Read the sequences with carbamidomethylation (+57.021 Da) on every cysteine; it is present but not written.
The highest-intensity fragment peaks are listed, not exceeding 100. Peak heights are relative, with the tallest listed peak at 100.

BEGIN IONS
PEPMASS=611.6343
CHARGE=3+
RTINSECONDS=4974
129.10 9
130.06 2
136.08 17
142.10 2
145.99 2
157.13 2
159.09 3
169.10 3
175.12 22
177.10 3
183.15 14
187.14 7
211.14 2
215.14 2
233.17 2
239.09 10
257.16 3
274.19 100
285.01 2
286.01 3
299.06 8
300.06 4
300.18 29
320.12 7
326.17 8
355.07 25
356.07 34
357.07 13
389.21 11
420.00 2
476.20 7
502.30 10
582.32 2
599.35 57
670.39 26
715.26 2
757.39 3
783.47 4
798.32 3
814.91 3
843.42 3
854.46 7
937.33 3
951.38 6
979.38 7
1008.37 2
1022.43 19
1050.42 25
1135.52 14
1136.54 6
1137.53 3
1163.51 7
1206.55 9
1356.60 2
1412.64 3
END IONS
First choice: FGDMLETYAIAPIDVR with a sodium ion in place of a proton (+21.982 Da); the site is not settled - very likely, 90%
Protein's organism: Dreissena polymorpha
Labelled peaks: 274.19 is y2 | 599.35 is y5 | 300.18 is y5++ | 670.39 is y6 | 1050.42 is b9 | 175.12 is y1 | 1022.43 is a9 | 136.08 is Imm-Y | 1135.52 is a10 | 183.15 is int PI-CO | 389.21 is y3 | 502.30 is y4 | 326.17 is int PID | 979.38 is b8 | 320.12 is b3 | 1163.51 is b10 | 783.47 is y7 | 257.16 is y2-NH3 | 843.42 is y15++ | 798.32 is b7-H2O | 177.10 is a2 | 757.39 is y13++ | 814.91 is y14++ | 169.10 is int AP | 211.14 is int PI | 715.26 is b6 | 582.32 is y5-NH3

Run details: Material from Dreissena polymorpha was analysed. The protease used was trypsin. Measured on Q Exactive HF.